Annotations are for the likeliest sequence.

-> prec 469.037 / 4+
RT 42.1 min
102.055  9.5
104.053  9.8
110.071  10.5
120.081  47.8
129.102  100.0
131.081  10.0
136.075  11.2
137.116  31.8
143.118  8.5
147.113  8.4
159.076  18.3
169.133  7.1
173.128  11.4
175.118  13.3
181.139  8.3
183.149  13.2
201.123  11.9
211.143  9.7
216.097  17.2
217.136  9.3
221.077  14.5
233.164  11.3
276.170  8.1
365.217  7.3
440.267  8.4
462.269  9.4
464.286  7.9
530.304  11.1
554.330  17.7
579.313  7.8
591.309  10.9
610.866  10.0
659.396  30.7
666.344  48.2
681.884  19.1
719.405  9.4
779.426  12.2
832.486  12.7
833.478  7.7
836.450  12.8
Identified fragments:
y1+	175.118
y4+	462.269
y5+	591.309
y6+	719.405
y7+	832.486
y9++	554.330
y10++	610.866
y11++	659.396
b2-NH3+	211.143
immonium E	102.055
immonium F	120.081
Ranking:
#1 VKTNLPIFKLKESTVR (0.99)
Chemical formula: C86H149N23O23
Bond coverage: 8 of 15
Residues the ladder does not order: V1-L5, F8-K9, S13-V15

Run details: The biological material was derived from Homo sapiens. Sample conditions: material: cell lysate; method: SILAC, Q Exactive; silac pair: MCF-10A vs MCF-7. The proteins underwent trypsin digestion. Fragmented by HCD.